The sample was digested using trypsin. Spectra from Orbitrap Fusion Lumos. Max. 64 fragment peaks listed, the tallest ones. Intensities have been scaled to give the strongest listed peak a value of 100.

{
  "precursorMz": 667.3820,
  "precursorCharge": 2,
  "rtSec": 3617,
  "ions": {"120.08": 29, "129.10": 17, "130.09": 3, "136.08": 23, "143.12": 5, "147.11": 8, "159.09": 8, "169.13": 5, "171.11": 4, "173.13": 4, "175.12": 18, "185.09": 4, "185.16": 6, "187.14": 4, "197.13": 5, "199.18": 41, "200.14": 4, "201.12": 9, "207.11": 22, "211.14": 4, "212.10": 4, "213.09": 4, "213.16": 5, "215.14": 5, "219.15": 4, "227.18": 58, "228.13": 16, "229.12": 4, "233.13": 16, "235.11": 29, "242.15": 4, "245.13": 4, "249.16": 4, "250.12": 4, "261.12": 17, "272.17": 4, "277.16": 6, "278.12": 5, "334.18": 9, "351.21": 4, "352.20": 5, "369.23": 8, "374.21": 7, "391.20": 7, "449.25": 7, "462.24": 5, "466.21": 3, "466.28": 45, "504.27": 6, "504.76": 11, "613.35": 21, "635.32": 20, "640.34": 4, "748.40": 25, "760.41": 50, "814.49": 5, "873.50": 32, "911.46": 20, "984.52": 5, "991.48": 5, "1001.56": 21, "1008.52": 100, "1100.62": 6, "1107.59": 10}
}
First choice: LLVPYLM(ox)EAIR (toss-up) or LLVPYIMESIR (toss-up)
Different peptides fit this precursor.
Measured neutral mass: 1332.749 Da
Peak labels (top candidate): y1 at 175.12, y5 at 635.32, y6 at 748.40, y7 at 911.46, y8 at 1008.52, y8^2 at 504.76, y9 at 1107.59, b2 at 227.18, a2 at 199.18, internal PYL at 374.21, imm(Y) at 136.08